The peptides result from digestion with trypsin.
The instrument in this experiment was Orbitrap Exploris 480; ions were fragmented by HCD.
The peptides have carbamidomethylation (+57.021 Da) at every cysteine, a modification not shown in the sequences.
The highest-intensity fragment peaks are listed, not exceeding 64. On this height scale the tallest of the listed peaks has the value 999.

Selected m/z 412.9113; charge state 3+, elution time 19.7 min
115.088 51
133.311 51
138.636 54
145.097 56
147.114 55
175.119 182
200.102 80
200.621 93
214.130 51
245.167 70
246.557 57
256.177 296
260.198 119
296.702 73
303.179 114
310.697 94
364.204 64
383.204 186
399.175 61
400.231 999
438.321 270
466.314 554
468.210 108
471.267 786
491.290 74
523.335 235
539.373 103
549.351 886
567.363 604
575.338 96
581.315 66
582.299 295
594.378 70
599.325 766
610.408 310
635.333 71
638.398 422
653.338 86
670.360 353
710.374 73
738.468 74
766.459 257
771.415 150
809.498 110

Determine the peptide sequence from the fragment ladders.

Precursor neutral mass is 1235.712 Da (m/z 412.9113, charge state 3+).

y series, C-terminal end first, starting from the mass of water plus a proton (19.018):
y1 175.119: +156.101 = R
y2 303.179: +128.060 = Q
y3 400.231: +97.052 = P
y4 471.267: +71.036 = A
y5 599.325: +128.058 = Q
y6 670.360: +71.035 = A
y7 771.415: +101.055 = T
From the end of the y ladder to the whole peptide (MH+): 465.30 = an unread stretch

Take a proton (1.007) as the start and read the b series from the N-terminus:
b2 256.177: +255.170 = a gap, perhaps R + V
b4 466.314: +210.137 = a gap, perhaps L/I + P
b5 567.363: +101.049 = T
b6 638.398: +71.035 = A
b7 766.459: +128.061 = Q

What the steps support is [gap 255.170][gap 210.137]TAQAPQR; they leave the rest open.

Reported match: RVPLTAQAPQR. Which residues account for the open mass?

255.170 Da is RV, whose residues add up to 255.170.
210.137 Da is PL, whose residues add up to 210.137.
Calculated mass 1235.710 Da; observed 1235.712 Da.

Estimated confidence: firm, 99%
Fragment ions: 175.119 y1, 200.102 internal-AQ, 200.621 y3²⁺, 256.177 b2, 303.179 y2, 310.697 b6-H2O²⁺, 383.204 y3-NH3, 400.231 y3, 438.321 a4, 466.314 b4, 471.267 y4, 549.351 b5-H2O, 567.363 b5, 582.299 y5-NH3, 599.325 y5, 610.408 a6, 638.398 b6, 653.338 y6-NH3, 670.360 y6, 766.459 b7, 771.415 y7